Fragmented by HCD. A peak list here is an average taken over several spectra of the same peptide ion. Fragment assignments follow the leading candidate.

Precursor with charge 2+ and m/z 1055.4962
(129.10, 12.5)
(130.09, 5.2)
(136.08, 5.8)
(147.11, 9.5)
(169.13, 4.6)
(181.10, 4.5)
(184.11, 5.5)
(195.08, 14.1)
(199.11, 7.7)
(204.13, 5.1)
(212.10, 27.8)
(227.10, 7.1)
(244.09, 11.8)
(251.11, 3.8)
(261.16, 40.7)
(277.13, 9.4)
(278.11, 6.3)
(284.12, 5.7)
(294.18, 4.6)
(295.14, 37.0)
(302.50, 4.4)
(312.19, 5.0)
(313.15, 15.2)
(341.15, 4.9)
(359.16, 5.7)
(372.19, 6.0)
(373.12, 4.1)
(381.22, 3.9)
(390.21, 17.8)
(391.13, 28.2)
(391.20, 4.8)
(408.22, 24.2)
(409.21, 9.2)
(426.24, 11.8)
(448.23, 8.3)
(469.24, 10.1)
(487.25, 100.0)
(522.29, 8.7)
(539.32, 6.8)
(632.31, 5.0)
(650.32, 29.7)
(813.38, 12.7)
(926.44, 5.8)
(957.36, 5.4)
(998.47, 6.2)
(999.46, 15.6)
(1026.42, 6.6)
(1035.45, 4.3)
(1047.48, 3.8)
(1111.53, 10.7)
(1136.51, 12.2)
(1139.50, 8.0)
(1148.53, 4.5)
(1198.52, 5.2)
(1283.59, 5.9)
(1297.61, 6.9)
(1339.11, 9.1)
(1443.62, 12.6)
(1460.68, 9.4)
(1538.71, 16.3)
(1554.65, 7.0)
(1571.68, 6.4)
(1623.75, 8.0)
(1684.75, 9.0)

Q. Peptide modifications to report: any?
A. Yes - carbamidomethylation on C7.

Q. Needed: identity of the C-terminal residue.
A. It is lysine (K).

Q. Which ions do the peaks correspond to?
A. 147.11 -> y1 +K | 204.13 -> y2 +G | 261.16 -> y3 +G | 487.25 -> y5 +PE | 650.32 -> y6 +Y | 813.38 -> y7 +Y | 999.46 -> y8 +W | 1136.51 -> y9 +H | 1283.59 -> y10 +F | 1443.62 -> y11 +C(cam) | 1571.68 -> y12 +Q | 1684.75 -> y13 +L | 998.47 -> y16^2 +PTL | 212.10 -> b2 +NP | 313.15 -> b3 +T | 426.24 -> b4 +L | 539.32 -> b5 +L | 1111.53 -> b9 | 1297.61 -> b10 +W | 1460.68 -> b11 +Y | 1623.75 -> b12 +Y | 129.10 -> y1-H2O | 130.09 -> y1-NH3 | 372.19 -> y4-H2O | 469.24 -> y5-H2O | 632.31 -> y6-H2O | 1554.65 -> y12-NH3 | 195.08 -> b2-NH3 | 295.14 -> b3-H2O | 408.22 -> b4-H2O | 409.21 -> b4-NH3 | 522.29 -> b5-NH3 | 184.11 -> a2 | 181.10 -> int. PT-H2O | 199.11 -> int. PT | 227.10 -> int. PE | 244.09 -> int. EGG | 284.12 -> int. PEG | 294.18 -> int. PTL-H2O | 312.19 -> int. PTL | 341.15 -> int. PEGG | 136.08 -> imm. Y

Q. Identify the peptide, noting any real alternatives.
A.
1) NPTLLQC(cam)FHWYYPEGGK (99%)

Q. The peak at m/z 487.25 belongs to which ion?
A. mz=487.25; ion=y5; description=the last 5 residues (PEGGK), charge 1+

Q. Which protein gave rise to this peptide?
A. Cytoplasmic alpha-amylase (amyA, P26612), residues 3 to 19.